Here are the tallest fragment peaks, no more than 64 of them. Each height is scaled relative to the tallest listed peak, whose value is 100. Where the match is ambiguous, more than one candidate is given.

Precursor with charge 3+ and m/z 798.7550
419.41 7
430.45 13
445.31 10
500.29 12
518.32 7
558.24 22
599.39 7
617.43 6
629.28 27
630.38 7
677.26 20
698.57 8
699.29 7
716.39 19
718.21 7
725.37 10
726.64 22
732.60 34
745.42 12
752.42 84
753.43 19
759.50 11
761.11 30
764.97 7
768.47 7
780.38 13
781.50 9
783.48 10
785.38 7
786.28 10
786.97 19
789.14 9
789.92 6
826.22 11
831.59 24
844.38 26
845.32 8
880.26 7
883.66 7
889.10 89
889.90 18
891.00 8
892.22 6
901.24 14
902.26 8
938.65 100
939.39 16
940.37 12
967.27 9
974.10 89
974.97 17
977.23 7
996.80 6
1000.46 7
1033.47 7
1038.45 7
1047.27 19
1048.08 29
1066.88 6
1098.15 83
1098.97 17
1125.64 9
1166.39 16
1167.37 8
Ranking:
#1 VVTFAVDASNLYIVGFAVNHEK isolated at M+1 90%
Molecular formula: C111H169N27O32
Monoisotopic mass: 2392.2427 Da
Neutral mass: 2393.243 Da (M+1 peak)
Stretches of unproven order: T3-F4, A8-S9, N10-I13, F16-K22
Marked peaks: 500.29 (b5-H2O+), 518.32 (b5+), 599.39 (b6-H2O+), 617.43 (b6+), 732.60 (y20+++ or b7+), 752.42 (y13++), 785.38 (b8-H2O+), 831.59 (y15++), 844.38 (y7+), 845.32 (y7+ isotope), 889.10 (y16++), 901.24 (y8+), 902.26 (y8+ isotope), 938.65 (y17++), 974.10 (y18++), 1000.46 (y9+), 1098.15 (y20++)

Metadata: Derived from Bemisia tabaci. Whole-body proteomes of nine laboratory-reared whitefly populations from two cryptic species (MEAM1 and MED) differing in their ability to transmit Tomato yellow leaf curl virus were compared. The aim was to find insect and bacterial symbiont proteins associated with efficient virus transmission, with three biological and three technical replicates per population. Experimental condition: material: whole adult insects; medium: cotton seedlings. The proteins underwent trypsin digestion. Acquisition was done on LTQ Orbitrap Velos. Fragment masses are of low resolution, good to about 0.5 m/z.